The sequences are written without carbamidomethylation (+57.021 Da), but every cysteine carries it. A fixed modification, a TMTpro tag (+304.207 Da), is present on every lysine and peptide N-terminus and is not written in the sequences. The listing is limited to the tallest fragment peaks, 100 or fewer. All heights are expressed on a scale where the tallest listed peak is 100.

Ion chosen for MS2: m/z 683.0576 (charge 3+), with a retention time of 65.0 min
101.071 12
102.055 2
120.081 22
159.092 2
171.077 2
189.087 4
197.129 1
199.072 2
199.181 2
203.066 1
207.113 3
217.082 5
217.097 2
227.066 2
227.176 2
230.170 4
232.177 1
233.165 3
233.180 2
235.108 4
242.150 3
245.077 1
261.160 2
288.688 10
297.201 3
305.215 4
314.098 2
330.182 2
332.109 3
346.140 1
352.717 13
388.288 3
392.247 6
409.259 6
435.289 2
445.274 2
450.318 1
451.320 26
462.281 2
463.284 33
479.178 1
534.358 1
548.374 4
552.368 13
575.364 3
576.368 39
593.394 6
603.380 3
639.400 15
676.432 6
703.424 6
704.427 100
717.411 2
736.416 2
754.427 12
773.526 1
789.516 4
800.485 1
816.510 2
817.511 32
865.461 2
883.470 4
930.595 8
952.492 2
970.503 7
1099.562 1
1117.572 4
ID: SALQILFSEDSTK
Assignment confidence: near certain
Chemical formula: C79[13C]14H153N17[15N]4O29 | Precursor mass error: +0.8 ppm | Share of listed intensity explained: 84% | Bond coverage: 12 of 12 | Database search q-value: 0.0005 | Organism: Homo sapiens
Marked peaks: imm. Q 101.071 | imm. E 102.055 | imm. F 120.081 | ST-H2O internal 171.077 | ST internal 189.087 | SE-H2O internal 199.072 | IL-CO internal 199.181 | DS internal 203.066 | FS-CO internal 207.113 | SE internal 217.082 | FS-H2O internal 217.097 | ED-H2O internal 227.066 | IL internal 227.176 | LF-CO internal 233.165 | FS internal 235.108 | LQ internal 242.150 | ED internal 245.077 | LF internal 261.160 | cleaved tag 305.215 | SED-H2O internal 314.098 | SED internal 332.109 | b1 392.247 | a2 435.289 | b2-H2O 445.274 | y1 451.320 | b2 463.284 | FSED internal 479.178 | y2-H2O 534.358 | a3 548.374 | y2 552.368 | b3 576.368 | y3 639.400 | a4 676.432 | b4 704.427 | y4-H2O 736.416 | y4 754.427 | a5 789.516 | b5-NH3 800.485 | b5 817.511 | y5-H2O 865.461 | y5 883.470 | b6 930.595 | y6-H2O 952.492 | y6 970.503 | y7-H2O 1099.562 | y7 1117.572

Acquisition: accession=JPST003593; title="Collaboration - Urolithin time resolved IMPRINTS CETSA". This one is from Homo sapiens. Conditions of this sample: strain: HEK293; material: cells; fraction: 18. The digesting enzyme was trypsin. Fragment spectra were generated by HCD and measured on Q Exactive.